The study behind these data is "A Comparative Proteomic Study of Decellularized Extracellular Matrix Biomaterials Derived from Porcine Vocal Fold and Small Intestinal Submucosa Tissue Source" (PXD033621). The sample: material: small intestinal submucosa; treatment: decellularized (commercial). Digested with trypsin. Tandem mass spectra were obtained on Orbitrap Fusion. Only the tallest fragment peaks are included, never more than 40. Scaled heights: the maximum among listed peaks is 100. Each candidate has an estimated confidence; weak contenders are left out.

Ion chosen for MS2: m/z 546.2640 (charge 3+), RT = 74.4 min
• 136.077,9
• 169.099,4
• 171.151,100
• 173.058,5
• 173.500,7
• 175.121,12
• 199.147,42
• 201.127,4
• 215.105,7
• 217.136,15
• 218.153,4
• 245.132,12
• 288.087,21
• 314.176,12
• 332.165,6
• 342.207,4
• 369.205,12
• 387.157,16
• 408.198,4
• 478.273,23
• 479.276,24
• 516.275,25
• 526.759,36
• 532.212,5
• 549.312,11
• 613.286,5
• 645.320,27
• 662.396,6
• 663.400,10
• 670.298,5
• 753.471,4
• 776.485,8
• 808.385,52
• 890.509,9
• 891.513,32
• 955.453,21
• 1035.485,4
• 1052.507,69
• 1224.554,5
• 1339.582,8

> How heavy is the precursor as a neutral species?
Multiplying (m/z − 1.00728) by 3 gives a neutral mass of 1635.770 Da.

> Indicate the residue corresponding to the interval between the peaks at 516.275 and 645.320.
The difference is 129.045, which corresponds to glutamate (E), residue mass 129.043.

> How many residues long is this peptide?
14 residues in total.

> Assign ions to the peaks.
175.12  y1 +R
369.21  y3 +GH
516.28  y4 +F
645.32  y5 +E
808.39  y6 +Y
955.45  y7 +F
1052.51  y8 +P
526.76  y8²⁺
1224.55  y10 +GD
1339.58  y11 +N(+0.98)
670.30  y11²⁺
199.15  b2 +VV
1035.49  y8-NH3
171.15  a2
173.06  internal-N(+0.98)G
215.11  internal-VN(+0.98)
217.14  internal-PF-CO
245.13  internal-PF
288.09  internal-N(+0.98)GD
314.18  internal-VVN(+0.98)
387.16  internal-VN(+0.98)GD
408.20  internal-PFY
136.08  imm. Y

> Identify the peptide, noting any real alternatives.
{"VVVN(+0.98)GDPFYEFGHR": 0.95}

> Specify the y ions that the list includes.
y1, y3, y4, y5, y6, y7, y8, y10 and y11.

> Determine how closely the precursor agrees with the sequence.
Taking 546.2633 as the calculated m/z, the error equals +1.2 ppm.

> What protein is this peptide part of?
Galectin-4 (LGALS4, Q29058), residues 114 to 127; it is shared, with other genes numbering 8.

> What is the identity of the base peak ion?
m/z 171.151: a2, the first 2 residues (VV), charge 1+, minus CO.